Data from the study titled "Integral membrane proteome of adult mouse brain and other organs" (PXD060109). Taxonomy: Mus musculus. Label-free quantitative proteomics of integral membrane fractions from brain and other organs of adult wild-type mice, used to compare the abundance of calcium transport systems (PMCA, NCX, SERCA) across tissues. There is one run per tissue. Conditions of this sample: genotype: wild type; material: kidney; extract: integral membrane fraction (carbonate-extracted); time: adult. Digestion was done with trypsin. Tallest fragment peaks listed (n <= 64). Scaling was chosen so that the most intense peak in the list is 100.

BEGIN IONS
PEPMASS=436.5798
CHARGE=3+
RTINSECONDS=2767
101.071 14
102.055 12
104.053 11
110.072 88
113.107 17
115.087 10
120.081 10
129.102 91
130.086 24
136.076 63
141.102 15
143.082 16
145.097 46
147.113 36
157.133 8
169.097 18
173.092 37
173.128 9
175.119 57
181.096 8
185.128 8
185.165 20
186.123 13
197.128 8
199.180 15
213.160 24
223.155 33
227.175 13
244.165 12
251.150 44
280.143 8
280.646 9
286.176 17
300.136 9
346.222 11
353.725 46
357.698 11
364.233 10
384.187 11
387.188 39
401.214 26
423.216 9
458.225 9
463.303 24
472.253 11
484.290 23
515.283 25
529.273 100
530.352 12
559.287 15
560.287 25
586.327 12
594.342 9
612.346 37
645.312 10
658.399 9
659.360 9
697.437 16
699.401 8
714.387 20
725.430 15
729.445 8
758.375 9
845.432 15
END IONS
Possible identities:
  HLLVMK[Carbamidomethyl]GAPER 90%
PTMs: carbamidomethylation on K6 | Molecular formula: C57H98N18O15S | Calculated mass: 1306.7180 Da
Ions assigned:
175.119 y1 +R
401.214 y3 +PE
472.253 y4 +A
529.273 y5 +G
714.387 y6 +K[Carbamidomethyl]
357.698 y6++
845.432 y7 +M
423.216 y7++
251.150 b2 +HL
364.233 b3 +L
463.303 b4 +V
594.342 b5 +M
384.187 y3-NH3
346.222 b3-H2O
223.155 a2
102.055 immonium E
104.053 immonium M
110.072 immonium H